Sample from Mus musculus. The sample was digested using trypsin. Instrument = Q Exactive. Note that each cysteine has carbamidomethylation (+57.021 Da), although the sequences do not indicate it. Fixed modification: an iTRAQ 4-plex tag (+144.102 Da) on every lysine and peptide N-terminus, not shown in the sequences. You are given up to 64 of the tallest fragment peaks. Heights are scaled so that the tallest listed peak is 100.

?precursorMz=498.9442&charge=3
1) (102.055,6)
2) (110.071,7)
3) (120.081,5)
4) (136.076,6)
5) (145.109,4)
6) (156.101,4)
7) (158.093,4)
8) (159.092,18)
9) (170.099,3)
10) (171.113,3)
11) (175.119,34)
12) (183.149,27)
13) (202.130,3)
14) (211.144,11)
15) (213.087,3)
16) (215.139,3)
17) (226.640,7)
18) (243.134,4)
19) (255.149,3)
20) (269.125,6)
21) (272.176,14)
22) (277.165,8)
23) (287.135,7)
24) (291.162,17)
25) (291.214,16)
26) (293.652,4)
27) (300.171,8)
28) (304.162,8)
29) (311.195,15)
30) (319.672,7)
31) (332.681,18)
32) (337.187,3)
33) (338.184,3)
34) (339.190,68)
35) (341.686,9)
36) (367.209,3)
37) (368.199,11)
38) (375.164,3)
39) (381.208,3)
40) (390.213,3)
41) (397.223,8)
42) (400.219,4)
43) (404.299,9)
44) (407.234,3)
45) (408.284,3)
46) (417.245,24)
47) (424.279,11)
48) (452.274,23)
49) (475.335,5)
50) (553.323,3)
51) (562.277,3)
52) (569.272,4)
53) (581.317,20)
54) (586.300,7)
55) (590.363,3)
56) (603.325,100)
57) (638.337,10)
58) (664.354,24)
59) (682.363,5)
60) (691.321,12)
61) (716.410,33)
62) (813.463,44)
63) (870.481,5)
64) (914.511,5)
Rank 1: GHLETPIWIER - 99%
Modified residues: only the fixed ones; Molecular formula: C66[13C]3H107N18[15N]O18; Mass error: -0.3 ppm; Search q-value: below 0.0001; Protein match: Neutral alpha-glucosidase AB (Ganab, Q8BHN3); Protein's organism: Mus musculus; Observed mass: 1493.811 Da; Stretches of unproven order: none
Peak labels: 175.12 is y(1), 304.16 is y(2), 417.25 is y(3), 603.33 is y(4), 716.41 is y(5), 813.46 is y(6), 407.23 is y(6) 2+, 914.51 is y(7), 202.13 is b(1), 339.19 is b(2), 170.10 is b(2) 2+, 452.27 is b(3), 226.64 is b(3) 2+, 581.32 is b(4), 291.16 is b(4) 2+, 682.36 is b(5), 341.69 is b(5) 2+, 390.21 is b(6) 2+, 158.09 is y(1)-NH3, 287.14 is y(2)-NH3, 400.22 is y(3)-NH3, 586.30 is y(4)-NH3, 293.65 is y(4)-NH3 2+, 664.35 is b(5)-H2O, 332.68 is b(5)-H2O 2+, 381.21 is b(6)-H2O 2+, 311.20 is a(2), 424.28 is a(3), 553.32 is a(4), 183.15 is int PI-CO, 211.14 is int PI, 215.14 is int LE-CO, 243.13 is int LE, 272.18 is int IW-CO, 300.17 is int IW, 397.22 is int PIW, 102.06 is imm. E, 110.07 is imm. H, 159.09 is imm. W, 145.11 is tag ion